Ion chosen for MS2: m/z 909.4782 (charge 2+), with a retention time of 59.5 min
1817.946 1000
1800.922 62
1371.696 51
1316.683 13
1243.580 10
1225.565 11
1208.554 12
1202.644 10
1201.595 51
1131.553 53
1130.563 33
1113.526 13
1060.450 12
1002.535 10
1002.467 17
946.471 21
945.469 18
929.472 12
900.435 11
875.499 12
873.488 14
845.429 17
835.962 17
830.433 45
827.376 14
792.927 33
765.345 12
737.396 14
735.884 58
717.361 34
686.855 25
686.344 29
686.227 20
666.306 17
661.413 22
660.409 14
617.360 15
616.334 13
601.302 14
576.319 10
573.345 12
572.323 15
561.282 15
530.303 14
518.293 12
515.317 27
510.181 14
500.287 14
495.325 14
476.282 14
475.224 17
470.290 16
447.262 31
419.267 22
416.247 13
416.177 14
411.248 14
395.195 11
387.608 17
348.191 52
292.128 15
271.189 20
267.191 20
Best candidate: FSLVGIAGQDLNEGNRK - strong
Formula: C78H128N24O26
Error: -0.7 ppm
Matched intensity: 66%
Backbone bonds with an ion: 7 of 16
Observed mass: 1816.942 Da
Peak identities: y(6) (717.361), y(7) (830.433), y(8) (945.469), y(10) (1130.563), y(11) (1201.595), y(11)^2+ (601.302), y(13) (1371.696), y(13)^2+ (686.344), y(14)^2+ (735.884), b(3) (348.191), b(4) (447.262), b(6) (617.360), b(9) (873.488), y(10)-NH3 (1113.526), a(4) (419.267), precursor (1817.946), y(8) M+1 (946.471)

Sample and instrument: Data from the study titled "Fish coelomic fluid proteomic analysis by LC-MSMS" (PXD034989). Protease for the digest: trypsin. Tandem mass spectra were obtained on timsTOF Pro.